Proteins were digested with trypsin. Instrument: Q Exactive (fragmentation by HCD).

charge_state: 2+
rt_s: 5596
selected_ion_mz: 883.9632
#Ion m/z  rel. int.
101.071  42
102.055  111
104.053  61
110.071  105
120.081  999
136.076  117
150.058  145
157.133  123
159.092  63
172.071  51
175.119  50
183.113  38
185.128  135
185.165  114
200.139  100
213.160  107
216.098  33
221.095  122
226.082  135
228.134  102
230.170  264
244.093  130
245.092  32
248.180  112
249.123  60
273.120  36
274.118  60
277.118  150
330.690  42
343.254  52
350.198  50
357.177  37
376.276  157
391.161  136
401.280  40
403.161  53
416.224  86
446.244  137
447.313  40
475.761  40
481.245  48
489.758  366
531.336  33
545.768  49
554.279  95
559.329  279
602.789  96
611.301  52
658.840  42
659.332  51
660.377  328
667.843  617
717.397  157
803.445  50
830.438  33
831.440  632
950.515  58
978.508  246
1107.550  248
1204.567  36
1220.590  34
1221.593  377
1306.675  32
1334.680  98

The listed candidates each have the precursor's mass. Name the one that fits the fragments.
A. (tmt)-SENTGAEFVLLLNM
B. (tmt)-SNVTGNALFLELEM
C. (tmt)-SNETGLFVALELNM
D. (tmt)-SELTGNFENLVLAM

Candidate D. Count of matched b and y ions: 2 for A, 1 for B, 3 for C and 11 for D.

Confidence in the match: confident, 99%
Peaks accounted for: 102.055 is immonium E | 104.053 is immonium M | 120.081 is immonium F | 150.058 is y1 | 157.133 is internal LA-CO | 172.071 is internal GN | 185.128 is internal LA | 185.165 is internal LV-CO | 200.139 is internal NL-CO | 213.160 is internal LV | 216.098 is internal EN-CO | 221.095 is y2 | 226.082 is internal EN-H2O | 228.134 is internal NL | 230.170 is cleaved tag | 244.093 is internal EN | 249.123 is internal FE-CO | 273.120 is internal TGN | 277.118 is internal FE | 357.177 is internal ENL | 391.161 is internal NFE | 446.244 is b2 | 531.336 is a3 | 559.329 is b3 | 660.377 is b4 | 717.397 is b5 | 803.445 is a6 | 831.440 is b6 | 950.515 is a7 | 978.508 is b7 | 1107.550 is b8 | 1204.567 is b9-NH3 | 1221.593 is b9 | 1306.675 is a10 | 1334.680 is b10